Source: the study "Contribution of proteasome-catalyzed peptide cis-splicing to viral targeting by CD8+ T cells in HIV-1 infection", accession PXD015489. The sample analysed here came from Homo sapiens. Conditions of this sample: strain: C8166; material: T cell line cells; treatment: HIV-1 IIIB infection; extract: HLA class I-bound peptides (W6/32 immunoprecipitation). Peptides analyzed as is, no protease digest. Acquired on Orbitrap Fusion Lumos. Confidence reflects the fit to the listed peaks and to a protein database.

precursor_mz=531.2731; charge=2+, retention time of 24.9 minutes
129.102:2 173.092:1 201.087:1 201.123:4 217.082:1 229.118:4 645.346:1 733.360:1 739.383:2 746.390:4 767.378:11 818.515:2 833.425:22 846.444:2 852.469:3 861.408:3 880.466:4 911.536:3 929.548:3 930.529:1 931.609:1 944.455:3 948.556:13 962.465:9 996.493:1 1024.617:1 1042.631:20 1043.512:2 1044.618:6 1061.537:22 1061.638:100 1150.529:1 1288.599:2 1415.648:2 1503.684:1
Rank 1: VESTGRHIY, probability 99%
Modified residues: none
Molecular formula: C46H72N14O15
Calculated mass: 1060.5302 Da
Precursor error: +1.4 ppm
Share of listed intensity explained: 34%
Bonds covered: 6 of 8
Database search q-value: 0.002
Source protein: Pleckstrin homology-like domain family A member 3 (PHLDA3, Q9Y5J5)
Residues: 64-72
Peak assignments: {"a2": 201.123, "b2": 229.118, "y5": 645.346, "a7": 739.383, "y6": 746.390, "b7": 767.378, "y7": 833.425, "a8": 852.469, "b8": 880.466, "y8-H2O": 944.455, "y8": 962.465, "prec": 1061.537}